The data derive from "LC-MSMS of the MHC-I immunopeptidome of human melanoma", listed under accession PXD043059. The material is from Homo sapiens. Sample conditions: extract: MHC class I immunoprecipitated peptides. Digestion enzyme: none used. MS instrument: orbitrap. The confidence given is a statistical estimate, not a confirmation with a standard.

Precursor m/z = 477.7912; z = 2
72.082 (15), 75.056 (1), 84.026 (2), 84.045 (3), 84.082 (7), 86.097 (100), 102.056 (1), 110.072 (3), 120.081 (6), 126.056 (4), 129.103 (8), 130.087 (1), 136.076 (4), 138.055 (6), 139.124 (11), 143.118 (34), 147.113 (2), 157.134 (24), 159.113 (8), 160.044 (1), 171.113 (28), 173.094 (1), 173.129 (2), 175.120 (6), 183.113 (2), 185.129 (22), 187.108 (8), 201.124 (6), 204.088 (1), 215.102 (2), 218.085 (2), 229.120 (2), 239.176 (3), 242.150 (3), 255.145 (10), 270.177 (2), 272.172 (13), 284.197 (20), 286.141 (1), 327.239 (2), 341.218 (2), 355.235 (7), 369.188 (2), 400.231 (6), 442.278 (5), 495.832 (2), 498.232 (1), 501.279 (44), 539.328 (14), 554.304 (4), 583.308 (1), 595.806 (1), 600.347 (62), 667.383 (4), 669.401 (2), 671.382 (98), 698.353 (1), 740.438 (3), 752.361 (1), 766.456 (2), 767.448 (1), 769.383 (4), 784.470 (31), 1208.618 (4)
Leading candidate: GIIAVTQPR (confidence 99%)
PTMs: none; Elemental formula: C42H75N13O12; Theoretical neutral mass: 953.5658 Da; Mass error: +2.1 ppm; Intensity explained: 79%; Cleavages seen: 7 of 8; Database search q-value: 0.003; Precursor neutral mass: 953.568 Da
Marked peaks: 72.082 = immonium V | 84.045 = immonium Q-NH3 | 86.097 = immonium L/I | 143.118 = a2 | 157.134 = int. IA-CO | 171.113 = b2 | 173.129 = int. VT-CO | 175.120 = y1 | 183.113 = int. VT-H2O | 185.129 = int. IA | 201.124 = int. VT | 255.145 = y2-NH3 | 272.172 = y2 | 284.197 = b3 | 327.239 = a4 | 355.235 = b4 | 400.231 = y3 | 501.279 = y4 | 600.347 = y5 | 671.382 = y6 | 766.456 = y7-H2O | 767.448 = y7-NH3 | 784.470 = y7